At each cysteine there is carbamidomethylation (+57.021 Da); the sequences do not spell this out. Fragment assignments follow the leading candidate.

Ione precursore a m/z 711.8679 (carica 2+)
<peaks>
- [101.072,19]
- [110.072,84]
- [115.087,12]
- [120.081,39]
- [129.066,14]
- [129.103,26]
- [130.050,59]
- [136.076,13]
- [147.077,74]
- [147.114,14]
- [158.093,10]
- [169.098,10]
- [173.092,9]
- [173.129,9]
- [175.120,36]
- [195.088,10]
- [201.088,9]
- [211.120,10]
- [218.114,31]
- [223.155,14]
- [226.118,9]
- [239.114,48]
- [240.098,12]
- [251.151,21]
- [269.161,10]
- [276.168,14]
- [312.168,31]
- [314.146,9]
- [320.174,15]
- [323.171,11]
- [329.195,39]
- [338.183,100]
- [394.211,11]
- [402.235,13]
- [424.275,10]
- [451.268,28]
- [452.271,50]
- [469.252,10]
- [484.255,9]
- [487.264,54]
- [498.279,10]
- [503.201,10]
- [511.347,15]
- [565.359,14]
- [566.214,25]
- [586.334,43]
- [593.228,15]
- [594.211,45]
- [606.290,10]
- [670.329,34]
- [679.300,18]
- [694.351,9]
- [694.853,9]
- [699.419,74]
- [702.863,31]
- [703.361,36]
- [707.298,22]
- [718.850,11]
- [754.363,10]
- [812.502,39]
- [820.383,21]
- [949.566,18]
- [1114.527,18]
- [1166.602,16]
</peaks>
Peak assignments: y1 = 175.120; y3 = 329.195; y5 = 487.264; y6 = 586.334; y7 = 699.419; y8 = 812.502; y9 = 949.566; b3 = 314.146; y1-NH3 = 158.093; y3-NH3 = 312.168; y5-H2O = 469.252; b2-H2O = 239.114; b2-NH3 = 240.098; b5-H2O = 593.228; b5-NH3 = 594.211; b6-NH3 = 707.298; b7-NH3 = 820.383; a1 = 101.072; parent-H2O²⁺ = 702.863; parent-NH3²⁺ = 703.361; internal HI-CO = 223.155; internal HI = 251.151; imm H = 110.072
Proposed sequence: QQGCHILVGTPGR
Probability: 99%
Mods: only the fixed ones; Formula: C59H99N21O18S; Monoisotopic mass: 1421.7198 Da; Error: +1.0 ppm; Intensity explained: 47%; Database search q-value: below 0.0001; Protein: ATP-dependent RNA helicase cyt-19, mitochondrial (cyt-19, Q1K8F7); Residues: 206-218; Observed mass: 1421.721 Da; Order taken from the database: Q1-G3, G9-T10, P11-G12

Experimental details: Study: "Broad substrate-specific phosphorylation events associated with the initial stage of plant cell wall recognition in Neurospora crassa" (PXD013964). Source species: Neurospora crassa. Sample conditions: strain: FGSC 2489; genotype: wild type; medium: Vogel's salts, pre-grown on 2% sucrose; treatment: cellobiose; dose: 0.5%; time: 2 minute. The proteins were cleaved with trypsin. Instrument: Q Exactive.